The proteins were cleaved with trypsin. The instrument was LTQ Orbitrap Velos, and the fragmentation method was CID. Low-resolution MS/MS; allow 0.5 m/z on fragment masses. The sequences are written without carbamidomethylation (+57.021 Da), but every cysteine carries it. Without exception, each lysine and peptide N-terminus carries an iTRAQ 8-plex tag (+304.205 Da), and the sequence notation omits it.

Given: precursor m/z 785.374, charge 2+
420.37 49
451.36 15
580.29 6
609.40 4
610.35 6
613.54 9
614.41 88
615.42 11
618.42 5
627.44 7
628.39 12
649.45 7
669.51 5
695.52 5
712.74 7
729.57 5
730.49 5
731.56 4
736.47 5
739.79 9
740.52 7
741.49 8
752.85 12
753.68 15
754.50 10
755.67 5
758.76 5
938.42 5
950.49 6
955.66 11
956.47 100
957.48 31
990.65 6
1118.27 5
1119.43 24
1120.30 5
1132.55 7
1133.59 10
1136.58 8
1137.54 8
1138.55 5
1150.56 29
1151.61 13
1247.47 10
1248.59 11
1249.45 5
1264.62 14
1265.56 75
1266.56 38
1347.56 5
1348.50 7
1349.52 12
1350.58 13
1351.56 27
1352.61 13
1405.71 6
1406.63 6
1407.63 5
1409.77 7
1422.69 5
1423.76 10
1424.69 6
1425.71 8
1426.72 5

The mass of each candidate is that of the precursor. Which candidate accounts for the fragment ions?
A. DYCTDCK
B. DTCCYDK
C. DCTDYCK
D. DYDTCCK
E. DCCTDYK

DCCTDYK, candidate E. Number of matched b and y ions: 4 for A, 5 for B, 6 for C, 4 for D and 10 for E.

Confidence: 99%
What each peak is:
451.36	y1
614.41	y2
729.57	y3
990.65	y5
1150.56	y6
420.37	b1
580.29	b2
956.47	b5
1119.43	b6
1132.55	y6-18
1133.59	y6-17
938.42	b5-18
615.42	y2 iso1
957.48	b5 iso1
1120.30	b6 iso1
1151.61	y6 iso1